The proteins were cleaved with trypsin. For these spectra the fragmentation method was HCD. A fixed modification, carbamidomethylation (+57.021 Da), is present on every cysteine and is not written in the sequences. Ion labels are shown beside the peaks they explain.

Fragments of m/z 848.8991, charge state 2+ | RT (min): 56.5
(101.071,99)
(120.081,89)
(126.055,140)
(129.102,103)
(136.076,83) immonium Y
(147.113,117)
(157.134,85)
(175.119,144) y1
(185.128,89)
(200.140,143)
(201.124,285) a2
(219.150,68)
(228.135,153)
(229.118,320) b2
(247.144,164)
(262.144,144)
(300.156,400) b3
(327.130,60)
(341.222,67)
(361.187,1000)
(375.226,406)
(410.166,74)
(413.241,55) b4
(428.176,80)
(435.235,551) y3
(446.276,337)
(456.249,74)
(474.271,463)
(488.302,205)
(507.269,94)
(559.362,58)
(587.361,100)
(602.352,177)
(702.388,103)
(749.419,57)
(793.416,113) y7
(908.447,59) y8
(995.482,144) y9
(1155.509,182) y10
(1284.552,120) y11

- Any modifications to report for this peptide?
  No modifications to list.

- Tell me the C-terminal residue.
  Arginine (R).

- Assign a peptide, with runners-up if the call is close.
  DIALECSDGSTIPYR
Posterior probability: 0.99
Other candidates: nothing close

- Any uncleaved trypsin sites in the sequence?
  There are none.

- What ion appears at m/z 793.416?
  m/z 793.416: y7, the last 7 residues (GSTIPYR), charge 1+.